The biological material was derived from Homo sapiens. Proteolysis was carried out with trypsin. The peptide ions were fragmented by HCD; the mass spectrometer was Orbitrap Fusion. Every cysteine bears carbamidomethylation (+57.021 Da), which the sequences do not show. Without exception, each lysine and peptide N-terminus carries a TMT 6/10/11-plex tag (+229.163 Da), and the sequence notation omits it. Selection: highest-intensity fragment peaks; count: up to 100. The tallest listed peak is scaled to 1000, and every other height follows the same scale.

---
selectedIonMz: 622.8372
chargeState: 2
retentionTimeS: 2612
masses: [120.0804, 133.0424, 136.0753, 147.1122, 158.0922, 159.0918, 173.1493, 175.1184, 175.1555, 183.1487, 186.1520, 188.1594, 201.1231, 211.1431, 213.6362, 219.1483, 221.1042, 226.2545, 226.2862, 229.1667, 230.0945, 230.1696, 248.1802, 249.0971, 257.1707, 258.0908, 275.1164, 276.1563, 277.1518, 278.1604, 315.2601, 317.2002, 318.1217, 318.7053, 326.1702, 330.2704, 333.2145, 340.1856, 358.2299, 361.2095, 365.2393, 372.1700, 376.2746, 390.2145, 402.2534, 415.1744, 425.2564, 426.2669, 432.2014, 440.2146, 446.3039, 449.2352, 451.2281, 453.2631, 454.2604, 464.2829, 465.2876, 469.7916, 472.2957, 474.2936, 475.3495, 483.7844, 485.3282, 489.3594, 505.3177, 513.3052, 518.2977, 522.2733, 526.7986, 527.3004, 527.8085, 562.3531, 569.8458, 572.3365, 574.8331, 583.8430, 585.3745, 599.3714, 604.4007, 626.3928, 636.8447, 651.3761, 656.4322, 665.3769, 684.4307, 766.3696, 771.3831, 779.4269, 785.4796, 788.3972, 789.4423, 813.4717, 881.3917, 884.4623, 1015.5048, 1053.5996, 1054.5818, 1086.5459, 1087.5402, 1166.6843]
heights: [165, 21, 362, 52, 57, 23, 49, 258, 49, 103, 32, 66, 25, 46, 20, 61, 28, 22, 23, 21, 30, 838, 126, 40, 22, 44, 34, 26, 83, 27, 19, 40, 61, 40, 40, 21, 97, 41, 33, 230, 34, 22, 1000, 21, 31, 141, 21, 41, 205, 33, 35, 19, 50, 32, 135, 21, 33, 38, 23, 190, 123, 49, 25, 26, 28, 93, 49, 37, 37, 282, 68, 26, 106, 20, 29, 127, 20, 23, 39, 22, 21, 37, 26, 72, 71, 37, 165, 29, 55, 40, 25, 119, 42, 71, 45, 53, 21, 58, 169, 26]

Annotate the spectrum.
| m/z | ion |
|---|---|
| 230.1696 | whole tag |
| 175.1184 | y1 |
| 361.2095 | b1 |
| 432.2014 | y3 |
| 474.2936 | b2 |
| 771.3831 | y6 |
| 415.1744 | y3-NH3 |
| 813.4717 | b5 |
| 333.2145 | a1 |
| 684.4307 | b4 |
| 884.4623 | y7 |
| 318.1217 | y2-NH3 |
| 158.0922 | y1-NH3 |
| 785.4796 | a5 |
| 340.1856 | int PLE |
| 656.4322 | a4 |
| 133.0424 | imm(C(cam)) |

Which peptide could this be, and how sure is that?
MLPLEPCR
Conf.: firm
Other possibilities: -

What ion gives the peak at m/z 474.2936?
At m/z 474.2936 the ion is b2, which denotes the first 2 residues (ML), charge 1+.

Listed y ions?
y1, y3, y6 and y7.